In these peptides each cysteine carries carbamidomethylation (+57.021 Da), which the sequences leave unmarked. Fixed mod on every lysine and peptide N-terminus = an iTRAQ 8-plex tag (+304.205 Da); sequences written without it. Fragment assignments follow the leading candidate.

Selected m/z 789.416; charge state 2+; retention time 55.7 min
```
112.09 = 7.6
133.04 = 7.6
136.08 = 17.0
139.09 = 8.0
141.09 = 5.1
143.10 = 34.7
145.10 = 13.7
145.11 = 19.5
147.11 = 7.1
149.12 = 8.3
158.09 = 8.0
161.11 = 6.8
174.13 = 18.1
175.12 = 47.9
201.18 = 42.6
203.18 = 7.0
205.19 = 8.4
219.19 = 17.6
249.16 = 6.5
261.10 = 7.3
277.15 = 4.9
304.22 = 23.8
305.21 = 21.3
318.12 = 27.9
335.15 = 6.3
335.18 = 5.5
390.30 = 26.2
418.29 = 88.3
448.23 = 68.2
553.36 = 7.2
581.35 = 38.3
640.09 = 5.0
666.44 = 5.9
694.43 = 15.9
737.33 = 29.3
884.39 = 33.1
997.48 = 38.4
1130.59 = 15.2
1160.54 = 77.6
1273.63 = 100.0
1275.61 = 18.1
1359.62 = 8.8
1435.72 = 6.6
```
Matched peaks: 175.12 is y(1) +R, 335.15 is y(2) +C, 448.23 is y(3) +L, 737.33 is y(6) +SSD, 884.39 is y(7) +F, 997.48 is y(8) +I, 1160.54 is y(9) +Y, 418.29 is b(1) +L, 581.35 is b(2) +Y, 694.43 is b(3) +I, 1130.59 is b(7), 158.09 is y(1)-NH3, 318.12 is y(2)-NH3, 390.30 is a(1), 553.36 is a(2), 666.44 is a(3), 249.16 is YI-CO internal, 277.15 is YI internal, 112.09 is immonium R-NH3, 133.04 is immonium C(cam), 136.08 is immonium Y
Assignment: LYIFSSDLCR
Estimated confidence: very strong, 99%
PTMs: only the fixed ones
Intensity explained: 59%
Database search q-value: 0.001
Taxon: Ctenopharyngodon idella
Observed mass: 1576.817 Da
Order not shown by the fragments: S5-D7

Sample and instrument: enzyme=trypsin. Instrument used: Q Exactive.